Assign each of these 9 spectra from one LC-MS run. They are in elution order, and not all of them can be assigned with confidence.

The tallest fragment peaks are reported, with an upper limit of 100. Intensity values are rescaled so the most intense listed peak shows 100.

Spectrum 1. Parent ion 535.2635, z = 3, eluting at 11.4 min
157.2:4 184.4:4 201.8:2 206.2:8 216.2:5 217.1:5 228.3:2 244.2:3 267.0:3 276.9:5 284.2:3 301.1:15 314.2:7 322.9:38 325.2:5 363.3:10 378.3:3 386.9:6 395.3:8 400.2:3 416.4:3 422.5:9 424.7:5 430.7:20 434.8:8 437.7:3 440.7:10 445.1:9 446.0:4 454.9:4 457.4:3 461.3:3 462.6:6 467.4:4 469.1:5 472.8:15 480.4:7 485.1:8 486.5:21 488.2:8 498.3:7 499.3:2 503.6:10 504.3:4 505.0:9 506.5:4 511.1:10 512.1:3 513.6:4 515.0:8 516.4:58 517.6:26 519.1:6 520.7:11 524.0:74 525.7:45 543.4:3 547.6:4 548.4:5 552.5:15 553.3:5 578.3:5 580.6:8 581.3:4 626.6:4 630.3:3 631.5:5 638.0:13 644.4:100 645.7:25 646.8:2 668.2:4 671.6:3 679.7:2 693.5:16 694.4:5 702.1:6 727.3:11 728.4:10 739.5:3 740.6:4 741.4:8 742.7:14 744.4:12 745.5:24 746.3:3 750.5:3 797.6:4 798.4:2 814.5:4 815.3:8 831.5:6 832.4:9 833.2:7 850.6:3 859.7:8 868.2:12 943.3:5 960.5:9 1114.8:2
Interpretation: SLLAMQEDAAPGGSEK
Estimated confidence: 0.70
Could also be: anything else (confidence 0.30)
Fragment assignments: 363.3 (y3+), 831.5 (y9+), 416.4 (y9++), 960.5 (y10+), 516.4 (b5+), 644.4 (b6+), 322.9 (b6++), 445.1 (b8++), 693.5 (y14-H2O++), 498.3 (b5-H2O+), 745.5 (a7+), 645.7 (y7+ or y13++), 499.3 (b5-H2O+ isotope), 517.6 (b5+ isotope)

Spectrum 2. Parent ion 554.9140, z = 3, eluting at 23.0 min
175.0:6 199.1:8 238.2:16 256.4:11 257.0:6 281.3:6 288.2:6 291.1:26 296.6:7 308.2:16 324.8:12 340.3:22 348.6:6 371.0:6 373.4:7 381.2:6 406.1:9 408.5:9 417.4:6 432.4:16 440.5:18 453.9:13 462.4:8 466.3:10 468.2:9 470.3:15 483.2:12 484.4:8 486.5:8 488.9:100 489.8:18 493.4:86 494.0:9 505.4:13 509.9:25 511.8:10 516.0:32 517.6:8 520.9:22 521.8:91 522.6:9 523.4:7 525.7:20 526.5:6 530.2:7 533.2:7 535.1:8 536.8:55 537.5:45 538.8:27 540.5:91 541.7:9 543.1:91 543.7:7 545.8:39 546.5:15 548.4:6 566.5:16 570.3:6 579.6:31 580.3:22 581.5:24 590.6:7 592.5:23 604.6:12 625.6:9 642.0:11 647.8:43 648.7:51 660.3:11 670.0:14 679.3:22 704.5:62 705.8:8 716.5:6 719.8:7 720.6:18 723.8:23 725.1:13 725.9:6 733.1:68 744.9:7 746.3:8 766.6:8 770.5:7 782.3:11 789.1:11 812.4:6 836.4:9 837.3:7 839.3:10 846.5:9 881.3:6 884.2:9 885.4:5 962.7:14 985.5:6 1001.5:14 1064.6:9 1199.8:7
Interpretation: TPGLHGDC[+71.0371]DDDKYR
Estimated confidence: 0.90
Fragment assignments: 175.0 (y1+), 466.3 (y3+), 291.1 (y4++), 348.6 (y5++), 406.1 (y6++), 985.5 (y7+), 493.4 (y7++), 579.6 (y9++), 647.8 (y10++), 432.4 (y10+++), 704.5 (y11++), 733.1 (y12++), 488.9 (y12+++), 199.1 (b2+), 744.9 (b13++), 679.3 (y5-NH3+), 570.3 (y9-H2O++), 238.2 (b3-H2O+), 660.3 (b7-H2O+)

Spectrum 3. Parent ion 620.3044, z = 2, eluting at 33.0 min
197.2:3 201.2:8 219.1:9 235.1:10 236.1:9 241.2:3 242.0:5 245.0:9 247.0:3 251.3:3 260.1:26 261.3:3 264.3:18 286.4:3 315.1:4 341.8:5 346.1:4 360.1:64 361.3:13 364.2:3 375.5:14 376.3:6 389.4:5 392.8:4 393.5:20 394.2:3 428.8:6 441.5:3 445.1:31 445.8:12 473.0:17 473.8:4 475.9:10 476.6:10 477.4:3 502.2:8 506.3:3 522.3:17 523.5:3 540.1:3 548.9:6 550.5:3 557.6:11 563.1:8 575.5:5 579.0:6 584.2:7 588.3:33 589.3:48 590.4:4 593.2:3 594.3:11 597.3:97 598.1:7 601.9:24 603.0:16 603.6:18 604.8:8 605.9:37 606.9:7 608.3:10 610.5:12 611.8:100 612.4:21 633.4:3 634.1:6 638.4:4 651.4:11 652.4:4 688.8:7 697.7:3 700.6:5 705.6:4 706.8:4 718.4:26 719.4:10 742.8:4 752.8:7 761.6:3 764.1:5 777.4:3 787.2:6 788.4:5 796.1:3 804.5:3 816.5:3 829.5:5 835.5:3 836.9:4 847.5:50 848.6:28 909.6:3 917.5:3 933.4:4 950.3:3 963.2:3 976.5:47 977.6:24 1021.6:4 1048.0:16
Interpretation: TC[+71.0371]EALEEVFK
Estimated confidence: 0.85
Could also be: anything else (confidence 0.15)
Fragment assignments: 393.5 (y3+), 522.3 (y4+), 651.4 (y5+), 835.5 (y7+), 589.3 (b5+), 718.4 (b6+), 847.5 (b7+), 633.4 (y5-H2O+), 590.4 (b5+ isotope), 652.4 (y5+ isotope), 719.4 (b6+ isotope), 848.6 (b7+ isotope)

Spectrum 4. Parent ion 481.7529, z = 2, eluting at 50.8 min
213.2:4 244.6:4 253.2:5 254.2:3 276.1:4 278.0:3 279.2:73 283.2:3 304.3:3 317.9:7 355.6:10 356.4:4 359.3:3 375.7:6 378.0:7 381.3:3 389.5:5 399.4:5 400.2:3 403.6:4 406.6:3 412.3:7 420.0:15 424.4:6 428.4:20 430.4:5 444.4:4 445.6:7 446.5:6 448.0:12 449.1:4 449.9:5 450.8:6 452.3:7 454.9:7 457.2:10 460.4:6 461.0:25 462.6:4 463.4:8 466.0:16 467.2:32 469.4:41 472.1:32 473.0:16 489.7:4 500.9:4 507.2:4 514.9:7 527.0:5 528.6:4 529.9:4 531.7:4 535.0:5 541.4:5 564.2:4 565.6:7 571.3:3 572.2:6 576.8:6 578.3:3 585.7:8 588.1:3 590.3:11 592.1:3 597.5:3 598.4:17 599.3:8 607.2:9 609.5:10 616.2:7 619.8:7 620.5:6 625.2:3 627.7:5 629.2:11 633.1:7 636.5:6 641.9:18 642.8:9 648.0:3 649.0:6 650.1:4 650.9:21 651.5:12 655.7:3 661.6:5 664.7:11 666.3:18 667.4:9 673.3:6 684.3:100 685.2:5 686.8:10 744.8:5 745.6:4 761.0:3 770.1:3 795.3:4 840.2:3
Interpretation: KNKGSGSLDG
Estimated confidence: 0.60
Could also be: anything else (confidence 0.40)
Fragment assignments: 448.0 (y5+), 428.4 (b4+), 449.1 (y5+ isotope)

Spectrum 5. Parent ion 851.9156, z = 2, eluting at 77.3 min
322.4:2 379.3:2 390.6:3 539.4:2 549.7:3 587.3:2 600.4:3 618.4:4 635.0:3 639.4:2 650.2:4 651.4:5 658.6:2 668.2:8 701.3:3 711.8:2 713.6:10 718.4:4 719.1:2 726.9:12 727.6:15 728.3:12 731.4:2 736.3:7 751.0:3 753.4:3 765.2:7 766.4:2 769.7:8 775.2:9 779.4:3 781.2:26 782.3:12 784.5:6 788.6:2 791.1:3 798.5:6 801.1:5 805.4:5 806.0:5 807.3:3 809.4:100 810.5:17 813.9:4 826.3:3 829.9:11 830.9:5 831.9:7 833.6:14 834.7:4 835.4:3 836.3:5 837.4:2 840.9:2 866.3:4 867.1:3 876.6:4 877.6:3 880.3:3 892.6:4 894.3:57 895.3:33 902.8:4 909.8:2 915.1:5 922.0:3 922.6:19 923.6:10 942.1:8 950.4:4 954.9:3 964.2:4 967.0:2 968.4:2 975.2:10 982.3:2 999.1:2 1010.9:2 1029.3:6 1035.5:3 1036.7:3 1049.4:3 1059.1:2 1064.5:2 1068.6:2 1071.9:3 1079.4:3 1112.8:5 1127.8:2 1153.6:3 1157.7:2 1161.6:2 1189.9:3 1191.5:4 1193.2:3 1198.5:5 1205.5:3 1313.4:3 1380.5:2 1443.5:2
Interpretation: FIEDYLLPDTC[+71.0371]FR
Estimated confidence: 0.90
Fragment assignments: 809.4 (y6+), 922.6 (y7+), 1035.5 (y8+), 1198.5 (y9+), 1313.4 (y10+), 668.2 (b5+), 781.2 (b6+), 894.3 (b7+), 650.2 (b5-H2O+), 782.3 (b6+ isotope), 810.5 (y6+ isotope), 895.3 (b7+ isotope), 923.6 (y7+ isotope)

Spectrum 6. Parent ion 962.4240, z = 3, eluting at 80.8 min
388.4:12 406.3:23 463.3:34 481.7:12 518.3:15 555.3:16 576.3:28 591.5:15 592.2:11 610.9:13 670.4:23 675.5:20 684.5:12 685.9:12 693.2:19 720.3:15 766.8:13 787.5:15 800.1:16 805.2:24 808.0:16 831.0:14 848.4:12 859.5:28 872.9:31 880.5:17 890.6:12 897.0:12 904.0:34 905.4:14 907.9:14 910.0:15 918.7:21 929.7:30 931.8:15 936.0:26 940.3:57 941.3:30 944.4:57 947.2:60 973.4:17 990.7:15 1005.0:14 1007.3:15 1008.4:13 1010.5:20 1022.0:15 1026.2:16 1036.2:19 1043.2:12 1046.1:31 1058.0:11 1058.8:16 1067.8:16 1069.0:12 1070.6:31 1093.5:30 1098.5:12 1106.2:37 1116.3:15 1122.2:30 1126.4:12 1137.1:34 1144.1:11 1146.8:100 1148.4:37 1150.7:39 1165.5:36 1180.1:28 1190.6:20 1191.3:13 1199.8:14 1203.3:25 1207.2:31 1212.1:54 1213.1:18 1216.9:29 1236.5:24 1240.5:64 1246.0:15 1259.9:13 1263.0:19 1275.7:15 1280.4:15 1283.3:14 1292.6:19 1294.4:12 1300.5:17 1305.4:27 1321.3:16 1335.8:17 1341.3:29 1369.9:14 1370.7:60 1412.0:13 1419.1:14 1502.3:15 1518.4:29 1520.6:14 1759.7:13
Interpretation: ASPDGYDC[+71.0371]YFDNVGGEFSNTVIGQMK
Estimated confidence: 0.90
Fragment assignments: 406.3 (y3+), 463.3 (y4+), 576.3 (y5+), 675.5 (y6+), 890.6 (y8+), 684.5 (y13++), 848.4 (y16++), 1148.4 (y20++), 1043.2 (b9+), 1190.6 (b10+), 1305.4 (b11+), 1518.4 (b13+), 1106.2 (b20++), 1212.1 (b22++), 1240.5 (b23++), 1292.6 (y12-H2O+), 808.0 (b15-H2O++), 1146.8 (b21-H2O++)

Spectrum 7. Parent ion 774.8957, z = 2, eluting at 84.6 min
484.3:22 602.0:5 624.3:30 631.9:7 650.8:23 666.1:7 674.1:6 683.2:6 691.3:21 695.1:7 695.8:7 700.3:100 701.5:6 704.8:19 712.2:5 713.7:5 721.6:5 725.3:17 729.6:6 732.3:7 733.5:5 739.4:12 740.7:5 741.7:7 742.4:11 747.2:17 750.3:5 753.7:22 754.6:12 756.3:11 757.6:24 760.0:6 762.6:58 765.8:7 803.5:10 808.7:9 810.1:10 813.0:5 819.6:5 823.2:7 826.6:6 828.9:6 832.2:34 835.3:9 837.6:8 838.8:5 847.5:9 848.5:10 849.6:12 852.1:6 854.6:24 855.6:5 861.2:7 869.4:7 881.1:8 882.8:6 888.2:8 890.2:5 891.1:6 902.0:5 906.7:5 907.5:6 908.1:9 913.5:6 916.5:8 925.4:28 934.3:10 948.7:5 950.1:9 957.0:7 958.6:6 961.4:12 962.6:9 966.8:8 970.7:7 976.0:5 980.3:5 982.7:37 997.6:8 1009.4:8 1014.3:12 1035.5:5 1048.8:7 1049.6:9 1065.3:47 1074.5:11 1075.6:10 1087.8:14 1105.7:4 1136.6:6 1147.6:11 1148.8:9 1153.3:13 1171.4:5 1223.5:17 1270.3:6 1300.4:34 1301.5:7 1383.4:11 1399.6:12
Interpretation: C[+71.0371]LIVDFSNPEVNK
Estimated confidence: 0.55
Could also be: anything else (confidence 0.45)
Fragment assignments: 700.3 (y6+), 934.3 (y8+), 1049.6 (y9+), 762.6 (b6+), 849.6 (b7+), 916.5 (y8-H2O+), 701.5 (y6+ isotope)

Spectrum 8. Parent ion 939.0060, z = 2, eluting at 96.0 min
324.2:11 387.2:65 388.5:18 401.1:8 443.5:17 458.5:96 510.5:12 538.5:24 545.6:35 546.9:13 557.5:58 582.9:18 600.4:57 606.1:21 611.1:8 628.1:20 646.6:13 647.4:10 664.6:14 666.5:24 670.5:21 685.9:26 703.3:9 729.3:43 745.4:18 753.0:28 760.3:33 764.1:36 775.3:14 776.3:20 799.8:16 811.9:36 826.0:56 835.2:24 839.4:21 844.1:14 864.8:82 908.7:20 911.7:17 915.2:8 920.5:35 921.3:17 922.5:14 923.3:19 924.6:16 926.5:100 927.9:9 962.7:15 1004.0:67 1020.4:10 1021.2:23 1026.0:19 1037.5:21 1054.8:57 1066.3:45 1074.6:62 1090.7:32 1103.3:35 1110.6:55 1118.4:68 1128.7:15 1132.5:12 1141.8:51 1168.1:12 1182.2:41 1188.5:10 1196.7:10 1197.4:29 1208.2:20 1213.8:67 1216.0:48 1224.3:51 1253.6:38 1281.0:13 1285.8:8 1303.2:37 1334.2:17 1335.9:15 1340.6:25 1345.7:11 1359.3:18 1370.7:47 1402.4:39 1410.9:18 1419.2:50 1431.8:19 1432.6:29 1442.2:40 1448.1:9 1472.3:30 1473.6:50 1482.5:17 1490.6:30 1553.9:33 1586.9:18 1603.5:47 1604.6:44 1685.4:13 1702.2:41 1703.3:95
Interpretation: GTLC[+71.0371]SMGMVQQLVALVR
Estimated confidence: 0.90
Fragment assignments: 387.2 (y3+), 458.5 (y4+), 557.5 (y5+), 670.5 (y6+), 926.5 (y8+), 1213.8 (y11+), 1431.8 (y13+), 1490.6 (b14+), 1196.7 (y11-NH3+), 703.3 (b7-H2O+), 1586.9 (b15-NH3+)

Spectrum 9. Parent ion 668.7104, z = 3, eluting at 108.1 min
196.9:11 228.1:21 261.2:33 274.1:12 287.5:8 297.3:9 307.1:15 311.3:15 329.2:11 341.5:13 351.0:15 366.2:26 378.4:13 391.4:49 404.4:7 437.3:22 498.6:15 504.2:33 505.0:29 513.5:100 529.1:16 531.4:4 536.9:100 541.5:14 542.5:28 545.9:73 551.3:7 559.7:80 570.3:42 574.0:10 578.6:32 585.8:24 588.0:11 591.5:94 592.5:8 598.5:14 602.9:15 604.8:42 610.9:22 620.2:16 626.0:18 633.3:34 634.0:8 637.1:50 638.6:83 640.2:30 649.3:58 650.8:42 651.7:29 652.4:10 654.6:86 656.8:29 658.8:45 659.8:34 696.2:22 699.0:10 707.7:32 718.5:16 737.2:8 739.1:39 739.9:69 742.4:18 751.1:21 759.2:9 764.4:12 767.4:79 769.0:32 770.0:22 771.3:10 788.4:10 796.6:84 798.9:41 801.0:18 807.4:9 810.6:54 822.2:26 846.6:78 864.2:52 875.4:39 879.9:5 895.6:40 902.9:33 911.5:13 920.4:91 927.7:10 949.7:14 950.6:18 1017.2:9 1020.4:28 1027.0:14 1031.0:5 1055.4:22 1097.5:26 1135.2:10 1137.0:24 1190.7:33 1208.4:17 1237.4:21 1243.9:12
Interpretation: ITVVGVGAVGMAC[+71.0371]AISILMK
Estimated confidence: 0.90
Fragment assignments: 391.4 (y3+), 504.2 (y4+), 591.5 (y5+), 949.7 (y8+), 604.8 (y11++), 654.6 (y12++), 718.5 (y14++), 895.6 (y18++), 650.8 (b14++), 707.7 (b15++), 751.1 (b16++), 864.2 (b18++), 551.3 (b6-H2O+), 796.6 (b9+ or y16++), 592.5 (y5+ isotope)

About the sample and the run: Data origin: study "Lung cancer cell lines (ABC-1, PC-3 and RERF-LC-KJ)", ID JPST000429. The sample under study is from Homo sapiens. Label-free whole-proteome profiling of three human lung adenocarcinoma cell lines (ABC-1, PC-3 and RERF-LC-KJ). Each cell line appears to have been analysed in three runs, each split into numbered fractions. Experimental condition: strain: RERF-LC-KJ; material: cells; health: lung adenocarcinoma. The digesting enzyme was trypsin. MS2 spectra: CID, acquired on LTQ Orbitrap. The fragment scans are low resolution (about ±0.5 m/z).